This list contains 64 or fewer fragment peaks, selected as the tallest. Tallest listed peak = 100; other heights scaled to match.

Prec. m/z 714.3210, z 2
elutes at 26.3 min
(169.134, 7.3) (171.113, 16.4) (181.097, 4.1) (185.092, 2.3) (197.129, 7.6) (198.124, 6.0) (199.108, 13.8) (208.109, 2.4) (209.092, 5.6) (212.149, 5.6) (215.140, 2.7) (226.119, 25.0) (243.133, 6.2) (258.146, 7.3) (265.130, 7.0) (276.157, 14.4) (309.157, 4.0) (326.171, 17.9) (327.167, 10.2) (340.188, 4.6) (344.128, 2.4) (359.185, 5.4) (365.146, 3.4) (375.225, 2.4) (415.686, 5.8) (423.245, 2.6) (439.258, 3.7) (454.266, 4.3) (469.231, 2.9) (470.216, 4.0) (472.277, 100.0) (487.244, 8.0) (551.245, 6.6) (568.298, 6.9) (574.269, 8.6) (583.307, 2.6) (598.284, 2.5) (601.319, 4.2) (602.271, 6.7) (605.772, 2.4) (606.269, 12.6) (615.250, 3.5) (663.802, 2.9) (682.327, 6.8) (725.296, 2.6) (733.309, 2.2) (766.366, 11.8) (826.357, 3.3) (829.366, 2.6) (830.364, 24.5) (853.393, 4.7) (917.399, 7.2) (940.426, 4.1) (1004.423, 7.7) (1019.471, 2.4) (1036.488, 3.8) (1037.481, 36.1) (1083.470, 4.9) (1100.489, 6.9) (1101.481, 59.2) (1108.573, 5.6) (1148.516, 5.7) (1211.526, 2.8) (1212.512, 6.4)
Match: TPQPSSPMDQM[+15.9949]GK[+8.0142], almost certain, 99%
Modified residues: oxidation on M11 and a heavy SILAC label on K13 | Theoretical neutral mass: 1426.6312 Da | Bond coverage: 11 of 12 | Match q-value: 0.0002 | From protein: AT-rich interactive domain-containing protein 1A (ARID1A, O14497) | Neutral mass: 1426.627 Da
Marked peaks: 1101.481 y(10); 1037.481 y(10)-CH4SO; 830.364 y(7); 171.113 a(2); 199.108 b(2); 606.269 y(11)-H2O++; 766.366 y(7)-CH4SO; 327.167 b(3); 487.244 y(4); 1004.423 y(9); 917.399 y(8); 682.327 prec-CH4SO++; 602.271 y(5); 551.245 y(10)++; 1212.512 y(11)-NH3; 415.686 y(7)++; 212.149 y(2); 359.185 y(3); 1083.470 y(10)-H2O; 853.393 y(8)-CH4SO; 940.426 y(9)-CH4SO; 181.097 b(2)-H2O; 470.216 y(4)-NH3; 309.157 b(3)-H2O; 615.250 PSSPMD internal; 663.802 y(12)++; 469.231 y(4)-H2O; 1211.526 y(11)-H2O; 423.245 y(4)-CH4SO; 598.284 b(6); 344.128 PMD internal; 733.309 y(6)

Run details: Biological source: Homo sapiens. Experimental condition: strain: HAP1; material: cells; dose: 5 µM; time: 4 hours; extract: diGly (ubiquitin remnant) peptide enrichment. The protease here was trypsin. Instrument = Q Exactive Plus; fragmentation = HCD.